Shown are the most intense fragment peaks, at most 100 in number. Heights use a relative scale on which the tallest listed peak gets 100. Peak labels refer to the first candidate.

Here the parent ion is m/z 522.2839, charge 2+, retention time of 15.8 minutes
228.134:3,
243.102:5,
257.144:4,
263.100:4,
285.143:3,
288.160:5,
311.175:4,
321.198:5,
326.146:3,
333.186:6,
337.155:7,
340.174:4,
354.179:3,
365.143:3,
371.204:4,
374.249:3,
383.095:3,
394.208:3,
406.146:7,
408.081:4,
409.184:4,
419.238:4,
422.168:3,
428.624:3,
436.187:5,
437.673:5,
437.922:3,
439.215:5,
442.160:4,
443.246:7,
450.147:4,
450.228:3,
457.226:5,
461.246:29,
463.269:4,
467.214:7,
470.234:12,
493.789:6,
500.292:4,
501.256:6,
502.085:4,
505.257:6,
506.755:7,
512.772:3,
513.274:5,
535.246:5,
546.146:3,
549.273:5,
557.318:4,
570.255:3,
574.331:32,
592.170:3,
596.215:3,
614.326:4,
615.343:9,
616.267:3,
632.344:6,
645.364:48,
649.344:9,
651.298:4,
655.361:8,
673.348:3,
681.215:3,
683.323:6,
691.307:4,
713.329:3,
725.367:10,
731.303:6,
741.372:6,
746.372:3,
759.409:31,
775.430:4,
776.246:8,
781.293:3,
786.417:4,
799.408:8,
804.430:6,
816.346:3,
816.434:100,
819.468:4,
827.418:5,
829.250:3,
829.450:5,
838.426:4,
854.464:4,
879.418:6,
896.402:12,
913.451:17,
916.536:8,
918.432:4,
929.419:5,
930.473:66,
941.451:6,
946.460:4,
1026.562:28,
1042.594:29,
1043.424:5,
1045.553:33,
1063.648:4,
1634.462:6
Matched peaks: b(2) at 228.134, y(3) at 333.186, y(7)-H2O²⁺ at 371.204, y(9)-NH3²⁺ at 457.226, y(4) at 461.246, b(5) at 470.234, prec-H2O²⁺ at 513.274, y(5) at 574.331, y(6) at 645.364, y(7) at 759.409, y(8)-NH3 at 799.408, y(8) at 816.434, y(9)-NH3 at 913.451, y(9) at 930.473
Interpretation: INGNALQSAR (99%)
PTMs: none | Calculated mass: 1042.5520 Da | Cleavages seen: 7 of 9 | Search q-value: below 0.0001 | Protein match: Acriflavin resistance protein (Fjoh_4285, A5FBY4) | Position in protein: 990-999 | Observed mass: 1042.553 Da

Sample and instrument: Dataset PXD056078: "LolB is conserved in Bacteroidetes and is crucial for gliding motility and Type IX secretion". The sample was sourced from Flavobacterium johnsoniae. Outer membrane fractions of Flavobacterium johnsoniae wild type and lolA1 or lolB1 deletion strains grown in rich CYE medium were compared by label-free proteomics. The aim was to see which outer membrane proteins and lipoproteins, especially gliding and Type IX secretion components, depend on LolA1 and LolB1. Protein cleavage by trypsin. The instrument used was timsTOF Pro.